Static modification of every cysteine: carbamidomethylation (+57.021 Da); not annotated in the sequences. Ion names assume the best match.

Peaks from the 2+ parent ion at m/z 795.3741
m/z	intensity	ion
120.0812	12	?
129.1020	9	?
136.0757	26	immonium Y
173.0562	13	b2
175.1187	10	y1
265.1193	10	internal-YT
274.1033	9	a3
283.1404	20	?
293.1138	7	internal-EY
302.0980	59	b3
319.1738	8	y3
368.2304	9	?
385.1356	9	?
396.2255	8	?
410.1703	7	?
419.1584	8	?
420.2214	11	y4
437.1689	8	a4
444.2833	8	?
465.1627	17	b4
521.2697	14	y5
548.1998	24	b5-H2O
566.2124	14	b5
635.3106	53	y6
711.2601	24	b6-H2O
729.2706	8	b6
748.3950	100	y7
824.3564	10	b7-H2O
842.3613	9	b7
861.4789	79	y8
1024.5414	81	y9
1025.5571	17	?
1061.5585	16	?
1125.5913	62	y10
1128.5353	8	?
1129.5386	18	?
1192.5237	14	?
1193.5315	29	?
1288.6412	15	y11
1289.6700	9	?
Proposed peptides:
#1 N[+0.9840]GEYTYIINTTSGR | 0.99
Elemental formula: C68H104N18O26
Calculated monoisotopic mass: 1588.7369 Da
Share of listed intensity explained: 77%
Cleavages seen: 11 of 13
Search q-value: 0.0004
Protein match: Carbamoyl phosphate synthase large chain (carB, P63737)

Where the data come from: Source organism: Escherichia coli. Sample conditions: strain: K-12; material: cell pellet; medium: M9 minimal medium with glucose. Digestion enzyme: trypsin. Recorded with HCD fragmentation (instrument: Q Exactive Plus).